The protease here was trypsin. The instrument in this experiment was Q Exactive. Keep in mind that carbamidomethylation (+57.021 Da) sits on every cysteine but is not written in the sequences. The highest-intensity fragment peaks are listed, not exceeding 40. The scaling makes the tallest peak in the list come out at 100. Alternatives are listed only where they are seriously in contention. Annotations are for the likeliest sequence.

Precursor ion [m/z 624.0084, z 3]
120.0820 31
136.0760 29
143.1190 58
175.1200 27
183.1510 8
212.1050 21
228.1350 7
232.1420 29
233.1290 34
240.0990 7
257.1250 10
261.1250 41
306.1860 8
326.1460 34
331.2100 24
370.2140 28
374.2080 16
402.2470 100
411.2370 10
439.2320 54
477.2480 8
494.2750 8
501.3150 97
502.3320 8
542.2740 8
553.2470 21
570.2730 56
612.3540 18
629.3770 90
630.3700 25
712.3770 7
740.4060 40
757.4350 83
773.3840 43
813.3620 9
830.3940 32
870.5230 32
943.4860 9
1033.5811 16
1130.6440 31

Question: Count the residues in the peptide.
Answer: The peptide has 17 residues.

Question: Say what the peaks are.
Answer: 175.1200 -> y1 +R; 232.1420 -> y2 +G; 331.2100 -> y3 +V; 402.2470 -> y4 +A; 501.3150 -> y5 +V; 629.3770 -> y6 +Q; 757.4350 -> y7 +Q; 870.5230 -> y8 +I; 1033.5811 -> y9 +Y; 1130.6440 -> y10 +P; 612.3540 -> y6-NH3; 740.4060 -> y7-NH3; 143.1190 -> a2; 212.1050 -> int. PN; 228.1350 -> int. NL; 233.1290 -> int. PY-CO; 257.1250 -> int. QQ; 261.1250 -> int. PY; 326.1460 -> int. PNN; 374.2080 -> int. PYI; 439.2320 -> int. IPNN; 570.2730 -> int. PNNLM; 136.0760 -> immonium Y

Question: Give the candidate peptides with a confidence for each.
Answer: GIPNNLMPYIQQVAVGR, 99%

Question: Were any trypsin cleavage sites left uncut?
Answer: Count: 0.

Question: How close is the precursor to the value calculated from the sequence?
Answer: Calculated m/z 624.0050 implies an error of +5.5 ppm.

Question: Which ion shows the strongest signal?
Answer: The peak at m/z 402.2470 is y4: the last 4 residues (AVGR), charge 1+.

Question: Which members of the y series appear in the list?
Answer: y1, y2, y3, y4, y5, y6, y7, y8, y9 and y10.